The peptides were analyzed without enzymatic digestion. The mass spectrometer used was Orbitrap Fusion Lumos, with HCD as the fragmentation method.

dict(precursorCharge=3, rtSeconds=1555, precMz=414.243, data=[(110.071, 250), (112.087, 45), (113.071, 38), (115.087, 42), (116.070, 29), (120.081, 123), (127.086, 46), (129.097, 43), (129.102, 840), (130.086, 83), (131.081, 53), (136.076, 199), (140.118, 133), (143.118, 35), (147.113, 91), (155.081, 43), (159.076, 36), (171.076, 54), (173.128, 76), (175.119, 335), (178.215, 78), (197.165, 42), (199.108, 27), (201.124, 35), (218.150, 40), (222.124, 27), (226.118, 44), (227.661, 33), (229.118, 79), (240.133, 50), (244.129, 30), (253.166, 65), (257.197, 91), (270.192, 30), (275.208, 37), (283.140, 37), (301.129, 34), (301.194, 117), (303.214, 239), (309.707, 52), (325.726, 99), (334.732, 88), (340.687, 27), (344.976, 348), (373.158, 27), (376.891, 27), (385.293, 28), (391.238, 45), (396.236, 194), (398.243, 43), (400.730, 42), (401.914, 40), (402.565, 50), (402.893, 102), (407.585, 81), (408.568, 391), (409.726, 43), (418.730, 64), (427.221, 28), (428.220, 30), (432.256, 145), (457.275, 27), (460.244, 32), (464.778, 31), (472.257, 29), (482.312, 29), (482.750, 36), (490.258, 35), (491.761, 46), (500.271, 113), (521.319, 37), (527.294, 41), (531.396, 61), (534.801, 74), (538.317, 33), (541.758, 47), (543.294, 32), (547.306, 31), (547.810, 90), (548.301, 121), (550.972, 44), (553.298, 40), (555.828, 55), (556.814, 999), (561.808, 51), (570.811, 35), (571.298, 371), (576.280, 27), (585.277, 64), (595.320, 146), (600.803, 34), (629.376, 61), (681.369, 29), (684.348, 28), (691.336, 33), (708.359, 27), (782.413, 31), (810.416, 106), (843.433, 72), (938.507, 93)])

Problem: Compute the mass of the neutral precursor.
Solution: The neutral mass is 1239.707 Da, from (m/z − 1.00728) × 3.

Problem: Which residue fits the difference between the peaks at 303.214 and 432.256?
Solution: The match is glutamate (E): gap 129.042, residue mass 129.043.

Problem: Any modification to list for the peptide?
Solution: No, nothing to report.

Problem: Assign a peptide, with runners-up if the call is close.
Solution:
1. KLRTFYEKR | confident

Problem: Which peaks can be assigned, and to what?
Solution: imm(R-NH3) 112.087, imm(F) 120.081, imm(Y) 136.076, y1 175.119, y2 303.214, b6-H2O^2 396.236, parent-NH3^3 408.568, y3 432.256, b4-NH3 482.312, y7-NH3^2 491.761, y7^2 500.271, y8-H2O^2 547.810, y8-NH3^2 548.301, y8^2 556.814, y4 595.320, b5-NH3 629.376, y6 843.433, b7 938.507

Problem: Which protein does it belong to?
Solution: Small ribosomal subunit protein eS6 (RPS6, P62753), residues 23 to 31.

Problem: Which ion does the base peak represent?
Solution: The identity of the m/z 556.814 peak is y8^2: the last 8 residues (LRTFYEKR), charge 2+.